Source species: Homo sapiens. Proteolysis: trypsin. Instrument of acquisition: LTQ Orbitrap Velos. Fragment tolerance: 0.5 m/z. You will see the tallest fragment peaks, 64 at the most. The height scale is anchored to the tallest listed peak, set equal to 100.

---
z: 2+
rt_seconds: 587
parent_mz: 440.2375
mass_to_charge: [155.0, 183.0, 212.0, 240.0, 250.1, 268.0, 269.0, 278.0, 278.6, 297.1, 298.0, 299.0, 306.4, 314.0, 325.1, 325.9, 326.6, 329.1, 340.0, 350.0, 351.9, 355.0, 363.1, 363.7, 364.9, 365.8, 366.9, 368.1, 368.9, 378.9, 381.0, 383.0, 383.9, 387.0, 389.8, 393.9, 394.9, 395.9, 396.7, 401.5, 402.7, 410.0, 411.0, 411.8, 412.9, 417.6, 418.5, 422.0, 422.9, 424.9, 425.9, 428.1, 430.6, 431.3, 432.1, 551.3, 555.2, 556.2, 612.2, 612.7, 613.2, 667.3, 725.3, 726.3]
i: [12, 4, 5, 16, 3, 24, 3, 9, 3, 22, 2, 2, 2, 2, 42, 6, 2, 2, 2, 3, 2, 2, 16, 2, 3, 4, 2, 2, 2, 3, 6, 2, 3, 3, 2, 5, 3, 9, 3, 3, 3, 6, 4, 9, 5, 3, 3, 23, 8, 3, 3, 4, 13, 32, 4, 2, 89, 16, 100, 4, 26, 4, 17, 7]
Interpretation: GPIGPPGER
Match probability: 98%
Alternatives: n/a
PTMs: none; Calculated mass: 878.4610 Da; Error: -0.6 ppm; Share of listed intensity explained: 66%; Organism: Homo sapiens; Specificity: one end was not made by the enzyme; Order not shown by the fragments: P5-R9
Peak assignments: 555.2 is y(5) | 278.0 is y(5)++ | 612.2 is y(6) | 725.3 is y(7) | 363.1 is y(7)++ | 411.8 is y(8)++ | 155.0 is b(2) | 268.0 is b(3) | 325.1 is b(4) | 250.1 is b(3)-H2O | 240.0 is a(3) | 297.1 is a(4) | 431.3 is p-H2O++ | 556.2 is y(5) M+1 | 726.3 is y(7) M+1